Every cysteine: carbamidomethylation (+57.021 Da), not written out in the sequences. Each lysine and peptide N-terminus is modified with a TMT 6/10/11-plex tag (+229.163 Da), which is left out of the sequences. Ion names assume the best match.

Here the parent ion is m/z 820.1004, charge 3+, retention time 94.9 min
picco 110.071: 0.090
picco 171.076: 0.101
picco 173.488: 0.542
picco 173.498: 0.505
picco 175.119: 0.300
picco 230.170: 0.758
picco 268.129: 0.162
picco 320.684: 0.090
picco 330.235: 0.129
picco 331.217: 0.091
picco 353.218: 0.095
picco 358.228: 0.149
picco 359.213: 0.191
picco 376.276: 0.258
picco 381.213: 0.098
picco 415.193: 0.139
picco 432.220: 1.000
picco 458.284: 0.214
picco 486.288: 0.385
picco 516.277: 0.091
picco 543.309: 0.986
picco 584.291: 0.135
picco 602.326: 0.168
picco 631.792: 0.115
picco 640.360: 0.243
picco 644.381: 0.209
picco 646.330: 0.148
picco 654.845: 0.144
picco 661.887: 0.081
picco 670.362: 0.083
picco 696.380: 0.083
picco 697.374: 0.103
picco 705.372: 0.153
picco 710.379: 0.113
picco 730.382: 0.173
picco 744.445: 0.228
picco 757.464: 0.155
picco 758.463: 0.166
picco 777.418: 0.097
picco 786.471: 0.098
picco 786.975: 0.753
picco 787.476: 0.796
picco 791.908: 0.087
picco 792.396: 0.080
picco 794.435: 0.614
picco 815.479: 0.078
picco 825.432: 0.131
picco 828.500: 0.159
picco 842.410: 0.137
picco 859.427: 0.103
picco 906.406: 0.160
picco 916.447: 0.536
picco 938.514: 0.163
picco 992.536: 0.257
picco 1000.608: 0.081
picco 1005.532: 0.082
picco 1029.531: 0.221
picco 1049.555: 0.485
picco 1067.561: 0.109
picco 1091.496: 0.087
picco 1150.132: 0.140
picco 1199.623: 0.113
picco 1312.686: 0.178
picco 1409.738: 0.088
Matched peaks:
- y1+ +R, 175.119
- y4+ +P[+15.9949]GS, 432.220
- y6+ +GI, 602.326
- y7+ +Q, 730.382
- y8+ +E, 859.427
- y9+ +G, 916.447
- y10+ +I, 1029.531
- y13+ +P[+15.9949]GL, 1312.686
- y14+ +P, 1409.738
- y14++, 705.372
- b2+ +GA, 358.228
- b3+ +Q, 486.288
- b4+ +G, 543.309
- b5+ +P, 640.360
- b7+ +PG, 794.435
- b9+ +PT, 992.536
- b10+ +G, 1049.555
- y4-NH3+, 415.193
- a2+, 330.235
- internal P[+15.9949]G, 171.076
- internal GPP[+15.9949], 268.129
- internal PP[+15.9949]GL, 381.213
- tag ion, 230.170
Best candidate: GAQGPPGPTGPP[+15.9949]GLIGEQGIP[+15.9949]GSR (75%)
Precursor neutral mass: 2457.279 Da

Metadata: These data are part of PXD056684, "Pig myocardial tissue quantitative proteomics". organism=Sus scrofa domesticus. Experimental condition: strain: Large White; material: myocardial tissue. For digestion, trypsin was used. Note that the data were acquired on Orbitrap Fusion with HCD fragmentation.